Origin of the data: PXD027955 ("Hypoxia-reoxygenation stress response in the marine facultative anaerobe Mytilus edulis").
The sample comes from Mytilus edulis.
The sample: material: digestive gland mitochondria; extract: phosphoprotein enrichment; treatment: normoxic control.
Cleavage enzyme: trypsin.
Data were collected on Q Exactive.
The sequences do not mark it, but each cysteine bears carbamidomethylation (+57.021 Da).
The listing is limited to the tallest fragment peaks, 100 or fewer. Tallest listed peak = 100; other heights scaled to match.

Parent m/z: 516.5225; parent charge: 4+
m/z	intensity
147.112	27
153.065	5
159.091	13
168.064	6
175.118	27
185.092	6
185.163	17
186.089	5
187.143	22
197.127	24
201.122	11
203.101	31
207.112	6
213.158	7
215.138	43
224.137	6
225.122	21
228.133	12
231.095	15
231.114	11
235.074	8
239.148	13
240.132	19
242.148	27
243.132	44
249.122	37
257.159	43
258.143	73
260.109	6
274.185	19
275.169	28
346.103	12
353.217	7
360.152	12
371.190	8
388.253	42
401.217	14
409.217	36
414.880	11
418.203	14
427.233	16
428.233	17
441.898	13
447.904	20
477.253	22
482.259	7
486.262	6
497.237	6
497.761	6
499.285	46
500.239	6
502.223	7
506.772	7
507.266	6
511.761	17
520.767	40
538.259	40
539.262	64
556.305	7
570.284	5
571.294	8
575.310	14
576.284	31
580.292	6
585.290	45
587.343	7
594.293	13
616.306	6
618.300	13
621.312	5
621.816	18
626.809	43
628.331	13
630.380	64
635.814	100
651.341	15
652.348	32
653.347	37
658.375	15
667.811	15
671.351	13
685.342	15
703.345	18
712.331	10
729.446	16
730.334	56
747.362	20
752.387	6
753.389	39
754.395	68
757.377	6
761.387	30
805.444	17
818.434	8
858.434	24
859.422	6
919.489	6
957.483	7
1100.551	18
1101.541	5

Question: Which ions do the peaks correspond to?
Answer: y1 (147.112), a2 (203.101), b2 (231.095), y2-H2O (257.159), y2-NH3 (258.143), y2 (275.169), internal ELQ (371.190), y3 (388.253), b8-H2O^2+ (477.253), y8^2+ (482.259), b8^2+ (486.262), y4-H2O (499.285), internal DRLD (500.239), b4 (502.223), b10-H2O^2+ (585.290), b10^2+ (594.293), y5 (630.380), b11^2+ (667.811), y6 (729.446), b6 (730.334), b7 (858.434), b9 (1100.551)

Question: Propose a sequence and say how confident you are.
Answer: TEDRLDKIESM[Oxidation]VIELQK
Confidence in the match: firm
Competing matches: none

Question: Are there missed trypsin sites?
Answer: 2, on the C-terminal side of R4 and K7.

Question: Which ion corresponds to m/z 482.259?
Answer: m/z 482.259, ion y8^2+, the last 8 residues (SMVIELQK), charge 2+.

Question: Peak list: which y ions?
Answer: y1, y2, y3, y5, y6 and y8.

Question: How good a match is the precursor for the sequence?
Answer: A theoretical m/z of 516.5227 puts the error at -0.4 ppm.